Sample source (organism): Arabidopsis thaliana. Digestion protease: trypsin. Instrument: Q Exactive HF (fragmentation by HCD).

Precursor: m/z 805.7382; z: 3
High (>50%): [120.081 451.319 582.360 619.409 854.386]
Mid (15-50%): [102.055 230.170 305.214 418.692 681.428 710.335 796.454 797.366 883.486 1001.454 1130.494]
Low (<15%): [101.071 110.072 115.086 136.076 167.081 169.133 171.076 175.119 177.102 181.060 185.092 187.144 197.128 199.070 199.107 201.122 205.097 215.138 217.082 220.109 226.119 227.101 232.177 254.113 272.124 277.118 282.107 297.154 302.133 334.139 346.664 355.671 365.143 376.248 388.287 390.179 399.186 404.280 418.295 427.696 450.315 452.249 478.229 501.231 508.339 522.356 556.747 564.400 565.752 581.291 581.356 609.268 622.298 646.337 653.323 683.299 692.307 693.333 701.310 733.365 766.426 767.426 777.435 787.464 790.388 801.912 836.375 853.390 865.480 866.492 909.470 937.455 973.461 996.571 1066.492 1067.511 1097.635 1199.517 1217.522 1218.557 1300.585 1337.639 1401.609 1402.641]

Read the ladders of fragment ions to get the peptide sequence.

The precursor at m/z 805.7382, charge 3+, has a neutral mass of 2414.193 Da.

y series, C-terminal residue first, counted from water plus a proton (19.018):
y1 451.319: +432.301 = K(+304.21)
y2 582.360: +131.041 = M
y3 681.428: +99.068 = V
y4 796.454: +115.026 = D
y5 883.486: +87.032 = S
y6 996.571: +113.085 = L/I
From the final y ion to the full peptide (MH+): 1418.63 = a gap, left open

b ladder from the N-terminus, baseline proton = 1.007:
b1 452.249: +451.242 = M(+15.99) with the terminal +304.21
b2 581.291: +129.042 = E
b3 710.335: +129.044 = E
b4 797.366: +87.031 = S
b5 854.386: +57.020 = G
b6 1001.454: +147.068 = F
b7 1130.494: +129.040 = E
b8 1217.522: +87.028 = S

Across the two ladders, b 1217.522 to the complement of y 996.571: 202.11 = possibly T + T

Sequence with mass gaps: (+304.21)-M(+15.99)EESGFES<202.11>LSDVMK(+304.21). Leu and Ile weigh the same, so both are written L.

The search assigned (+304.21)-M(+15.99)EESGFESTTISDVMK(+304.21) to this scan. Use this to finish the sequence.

TT accounts for the 202.11 gap (calc. 202.095).
Total: 2414.184 Da calculated, 2414.193 Da from the precursor.

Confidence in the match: 0.99
Assignments: {"imm(E)": 102.055, "imm(F)": 120.081, "int(GF-CO)": 177.102, "int(TI-CO)": 187.144, "int(TI-H2O)": 197.128, "int(ES-H2O)": 199.070, "int(IS)": 201.122, "int(GF)": 205.097, "int(TI)": 215.138, "int(ES)": 217.082, "int(FE)": 277.118, "int(SDV)": 302.133, "whole tag": 305.214, "int(GFE)": 334.139, "y1": 451.319, "b1": 452.249, "b2": 581.291, "y2": 582.360, "b3-CH4SO": 646.337, "y3": 681.428, "b3": 710.335, "b4-CH4SO": 733.365, "b5-CH4SO": 790.388, "y4": 796.454, "b4": 797.366, "b5-H2O": 836.375, "b5": 854.386, "y5-H2O": 865.480, "y5": 883.486, "b6-CH4SO": 937.455, "a6": 973.461, "y6": 996.571, "b6": 1001.454, "b7": 1130.494, "b8-H2O": 1199.517, "b8": 1217.522, "b10-H2O": 1401.609}